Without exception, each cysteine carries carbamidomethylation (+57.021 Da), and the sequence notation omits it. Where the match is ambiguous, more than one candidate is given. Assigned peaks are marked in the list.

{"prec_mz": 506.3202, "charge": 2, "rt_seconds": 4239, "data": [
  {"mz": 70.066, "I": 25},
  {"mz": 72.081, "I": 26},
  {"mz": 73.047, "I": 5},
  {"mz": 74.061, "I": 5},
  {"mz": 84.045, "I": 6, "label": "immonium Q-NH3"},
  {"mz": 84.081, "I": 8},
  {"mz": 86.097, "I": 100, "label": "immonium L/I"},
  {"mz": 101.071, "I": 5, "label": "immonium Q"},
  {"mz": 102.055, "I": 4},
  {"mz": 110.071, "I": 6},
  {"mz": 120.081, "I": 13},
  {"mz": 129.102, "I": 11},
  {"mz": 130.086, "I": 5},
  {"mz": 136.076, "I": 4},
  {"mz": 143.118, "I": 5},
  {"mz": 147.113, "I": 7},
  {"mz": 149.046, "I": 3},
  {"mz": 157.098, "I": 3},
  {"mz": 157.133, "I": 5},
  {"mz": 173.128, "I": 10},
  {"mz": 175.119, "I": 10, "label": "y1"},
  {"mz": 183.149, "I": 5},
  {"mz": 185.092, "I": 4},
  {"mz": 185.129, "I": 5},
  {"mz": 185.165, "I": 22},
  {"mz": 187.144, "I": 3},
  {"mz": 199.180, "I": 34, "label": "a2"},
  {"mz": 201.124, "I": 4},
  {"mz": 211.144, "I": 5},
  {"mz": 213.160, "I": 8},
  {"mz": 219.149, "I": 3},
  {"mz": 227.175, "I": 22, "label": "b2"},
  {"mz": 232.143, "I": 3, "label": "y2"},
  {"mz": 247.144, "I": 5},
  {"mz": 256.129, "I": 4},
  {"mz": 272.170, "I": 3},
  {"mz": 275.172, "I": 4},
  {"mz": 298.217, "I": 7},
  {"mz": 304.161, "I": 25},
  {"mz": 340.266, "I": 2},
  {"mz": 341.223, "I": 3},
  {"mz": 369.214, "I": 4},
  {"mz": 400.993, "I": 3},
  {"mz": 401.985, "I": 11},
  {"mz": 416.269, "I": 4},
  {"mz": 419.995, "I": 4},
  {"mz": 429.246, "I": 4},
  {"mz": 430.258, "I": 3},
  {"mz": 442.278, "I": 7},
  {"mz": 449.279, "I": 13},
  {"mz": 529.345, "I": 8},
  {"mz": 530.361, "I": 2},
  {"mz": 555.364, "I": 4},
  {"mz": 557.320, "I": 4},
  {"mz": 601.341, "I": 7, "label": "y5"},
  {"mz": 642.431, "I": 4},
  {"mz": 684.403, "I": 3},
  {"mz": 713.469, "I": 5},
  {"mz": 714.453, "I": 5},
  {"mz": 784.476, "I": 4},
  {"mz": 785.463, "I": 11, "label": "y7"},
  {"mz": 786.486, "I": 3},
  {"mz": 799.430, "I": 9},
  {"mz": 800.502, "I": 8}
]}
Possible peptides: {"LLAIQQLGR": 0.80, "LPSAIILQR picked at isotope +1": 0.10}
Observed mass: 1010.626 Da

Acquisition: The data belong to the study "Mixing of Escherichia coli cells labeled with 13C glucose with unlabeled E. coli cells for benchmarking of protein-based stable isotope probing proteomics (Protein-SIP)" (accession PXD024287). Sample: Escherichia coli. Experimental condition: strain: K-12; material: cell pellet; medium: M9 minimal medium with glucose. Enzymatic digestion was performed using trypsin. MS instrument: Q Exactive Plus | fragmentation: HCD.